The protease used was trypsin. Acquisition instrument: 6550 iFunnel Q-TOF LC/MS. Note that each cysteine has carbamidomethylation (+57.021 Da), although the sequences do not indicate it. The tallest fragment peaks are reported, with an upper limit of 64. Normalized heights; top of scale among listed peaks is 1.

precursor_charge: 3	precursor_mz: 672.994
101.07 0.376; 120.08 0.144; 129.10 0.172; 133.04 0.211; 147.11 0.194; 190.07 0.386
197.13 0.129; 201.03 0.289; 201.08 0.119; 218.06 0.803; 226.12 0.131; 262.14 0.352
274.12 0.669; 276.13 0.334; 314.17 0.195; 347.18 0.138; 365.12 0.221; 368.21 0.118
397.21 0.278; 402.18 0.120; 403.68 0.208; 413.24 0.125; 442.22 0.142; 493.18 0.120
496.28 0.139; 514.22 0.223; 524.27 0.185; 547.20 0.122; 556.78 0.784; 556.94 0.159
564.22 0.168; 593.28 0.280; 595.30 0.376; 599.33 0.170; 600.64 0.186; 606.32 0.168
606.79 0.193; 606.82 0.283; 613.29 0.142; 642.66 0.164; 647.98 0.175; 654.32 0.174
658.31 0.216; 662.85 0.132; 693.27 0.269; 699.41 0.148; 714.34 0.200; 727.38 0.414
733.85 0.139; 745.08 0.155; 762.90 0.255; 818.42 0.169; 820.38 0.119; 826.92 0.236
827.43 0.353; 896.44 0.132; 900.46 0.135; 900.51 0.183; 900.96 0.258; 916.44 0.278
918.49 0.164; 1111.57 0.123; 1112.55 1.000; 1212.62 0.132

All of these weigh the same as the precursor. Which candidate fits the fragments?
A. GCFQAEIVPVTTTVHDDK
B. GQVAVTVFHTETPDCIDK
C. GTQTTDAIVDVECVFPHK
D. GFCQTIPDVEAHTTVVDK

A, i.e. GCFQAEIVPVTTTVHDDK. The b and y ion matches total 18 for A, 3 for B, 2 for C and 6 for D.

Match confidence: 0.99
Fragment matches:
m/z 101.07: immonium Q
m/z 120.08: immonium F
m/z 129.10: y1-H2O+
m/z 133.04: immonium C(cam)
m/z 147.11: y1+
m/z 190.07: a2+
m/z 197.13: int. VP
m/z 201.08: int. AE
m/z 218.06: b2+
m/z 262.14: y2+
m/z 276.13: int. FQ
m/z 314.17: int. AEI
m/z 365.12: b3+
m/z 413.24: int. AEIV
m/z 442.22: int. QAEI
m/z 493.18: b4+
m/z 514.22: y4+
m/z 547.20: b5-NH3+
m/z 556.78: y10++
m/z 564.22: b5+
m/z 600.64: y16+++
m/z 606.32: y11++
m/z 613.29: y5+
m/z 662.85: y12++
m/z 693.27: b6+
m/z 714.34: y6+
m/z 727.38: y13++
m/z 762.90: y14++
m/z 818.42: y15-NH3++
m/z 826.92: y15++
m/z 827.43: y15++ isotope
m/z 900.46: y16++
m/z 900.96: y16++ isotope
m/z 916.44: y8+
m/z 1112.55: y10+